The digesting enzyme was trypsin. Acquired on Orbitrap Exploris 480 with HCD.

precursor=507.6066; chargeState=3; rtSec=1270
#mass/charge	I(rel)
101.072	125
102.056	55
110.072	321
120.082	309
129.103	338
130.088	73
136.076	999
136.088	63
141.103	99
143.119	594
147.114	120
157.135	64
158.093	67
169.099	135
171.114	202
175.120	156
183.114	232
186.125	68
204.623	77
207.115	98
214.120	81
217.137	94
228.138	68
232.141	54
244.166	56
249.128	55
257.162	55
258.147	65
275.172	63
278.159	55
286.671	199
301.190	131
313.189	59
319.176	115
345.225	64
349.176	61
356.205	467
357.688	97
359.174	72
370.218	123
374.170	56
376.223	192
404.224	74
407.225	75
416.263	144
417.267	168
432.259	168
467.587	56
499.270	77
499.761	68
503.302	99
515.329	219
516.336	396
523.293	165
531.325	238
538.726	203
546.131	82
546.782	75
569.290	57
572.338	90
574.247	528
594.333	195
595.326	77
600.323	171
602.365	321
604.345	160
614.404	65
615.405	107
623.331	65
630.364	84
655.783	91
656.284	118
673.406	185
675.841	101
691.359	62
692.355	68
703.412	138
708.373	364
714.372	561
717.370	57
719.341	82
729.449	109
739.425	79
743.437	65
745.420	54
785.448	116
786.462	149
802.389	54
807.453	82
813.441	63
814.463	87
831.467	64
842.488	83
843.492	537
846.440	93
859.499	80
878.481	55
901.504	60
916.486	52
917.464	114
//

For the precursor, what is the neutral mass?
1519.798 Da, the result of (m/z minus 1.00728) times 3.

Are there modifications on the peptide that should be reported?
No modifications to list.

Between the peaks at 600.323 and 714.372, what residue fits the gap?
The spacing comes out at 114.049. That corresponds to asparagine (N), residue mass 114.043.

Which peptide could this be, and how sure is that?
ARQPFNVNAFTQK
Certainty: 99%

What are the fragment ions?
- 101.072: imm. Q
- 120.082: imm. F
- 129.103: y1-H2O
- 130.088: y1-NH3
- 147.114: y1
- 257.162: y2-H2O
- 258.147: y2-NH3
- 275.172: y2
- 349.176: b6-NH3++
- 356.205: b3
- 357.688: b6++
- 359.174: internal-PFN
- 376.223: y3
- 404.224: y7++
- 407.225: b7++
- 499.761: b9++
- 523.293: y4
- 594.333: y5
- 600.323: b5
- 691.359: y6-NH3
- 708.373: y6
- 714.372: b6
- 785.448: a7
- 807.453: y7
- 813.441: b7
Likely interfering peptide: GLGGNVVAGLR/2 at m/z 506.80, with b2 171.114, y1 175.120, b3 228.138, y3 345.225, y4 416.263, y5 515.329, y6 614.404, y9 842.488